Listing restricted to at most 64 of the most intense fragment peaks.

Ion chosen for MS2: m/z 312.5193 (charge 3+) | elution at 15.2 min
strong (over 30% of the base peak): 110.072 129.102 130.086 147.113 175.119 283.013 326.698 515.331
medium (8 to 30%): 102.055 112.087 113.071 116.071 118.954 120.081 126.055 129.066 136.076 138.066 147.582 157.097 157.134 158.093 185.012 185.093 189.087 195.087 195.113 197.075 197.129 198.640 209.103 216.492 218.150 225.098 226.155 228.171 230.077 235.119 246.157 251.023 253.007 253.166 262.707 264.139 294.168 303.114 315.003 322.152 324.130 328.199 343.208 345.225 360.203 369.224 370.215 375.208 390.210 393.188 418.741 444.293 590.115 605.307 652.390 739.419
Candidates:
#1 VPSHAVVAR: very high
Elemental formula: C41H70N14O11
Calculated mass: 934.5348 Da
Error: +1.3 ppm
Explained intensity: 40%
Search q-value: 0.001
Measured neutral mass: 934.536 Da
Order not fixed by the main ion series: none
Fragment ions: {"Imm-H": 110.072, "y5": 515.331, "y1": 175.119, "y6²⁺": 326.698, "y4": 444.293, "y7²⁺": 370.215, "y3": 345.225, "y7": 739.419, "y6": 652.390, "b2": 197.129, "Imm-R-NH3": 112.087, "y3-NH3": 328.199, "y2": 246.157, "y1-NH3": 158.093, "y8²⁺": 418.741, "PSH internal": 322.152, "PSHA internal": 393.188}

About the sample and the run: The sample under study is from Homo sapiens. Sample conditions: material: buccal epithelial cells; clinical group: schizophrenia. Proteolytic enzyme: trypsin. Acquisition details: instrument Q Exactive HF-X, fragmentation HCD.